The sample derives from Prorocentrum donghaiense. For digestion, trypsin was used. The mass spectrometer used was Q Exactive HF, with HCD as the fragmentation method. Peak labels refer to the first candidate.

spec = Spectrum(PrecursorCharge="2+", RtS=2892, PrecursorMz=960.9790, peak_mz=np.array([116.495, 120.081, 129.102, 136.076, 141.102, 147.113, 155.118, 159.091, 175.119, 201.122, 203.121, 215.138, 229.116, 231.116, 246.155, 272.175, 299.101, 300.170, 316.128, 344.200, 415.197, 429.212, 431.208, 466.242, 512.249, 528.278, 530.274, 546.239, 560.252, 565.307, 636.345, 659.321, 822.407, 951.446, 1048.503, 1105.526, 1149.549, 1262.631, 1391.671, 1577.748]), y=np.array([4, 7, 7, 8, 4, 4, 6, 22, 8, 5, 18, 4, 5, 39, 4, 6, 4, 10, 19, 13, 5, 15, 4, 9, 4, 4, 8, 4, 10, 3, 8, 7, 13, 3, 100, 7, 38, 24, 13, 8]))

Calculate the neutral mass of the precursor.
1919.943 Da, which is the difference m/z − 1.00728 multiplied by 2.

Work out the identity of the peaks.
m/z 136.076: imm(Y)
m/z 159.091: imm(W)
m/z 175.119: y1
m/z 203.121: a2
m/z 215.138: internal LT
m/z 231.116: b2
m/z 246.155: y2
m/z 272.175: internal IW-CO
m/z 300.170: internal IW
m/z 316.128: internal WE
m/z 344.200: b3
m/z 429.212: internal IWE
m/z 431.208: internal MIW
m/z 466.242: y4
m/z 530.274: b4
m/z 560.252: internal MIWE
m/z 565.307: y5
m/z 636.345: y6
m/z 659.321: b5
m/z 822.407: y8
m/z 951.446: y9
m/z 1048.503: y10
m/z 1149.549: y11
m/z 1262.631: y12
m/z 1391.671: y13
m/z 1577.748: y14

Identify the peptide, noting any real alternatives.
- VMIWELTPEGEAVGYAR [99%]

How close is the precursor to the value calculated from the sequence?
The calculated m/z is 960.9798, so the error is -0.9 ppm.

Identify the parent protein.
Guanine nucleotide-binding protein subunit beta-like protein (PCOR1329_LOCUS7488, A0ABN9Q397, Prorocentrum cordatum), residues 67 to 83.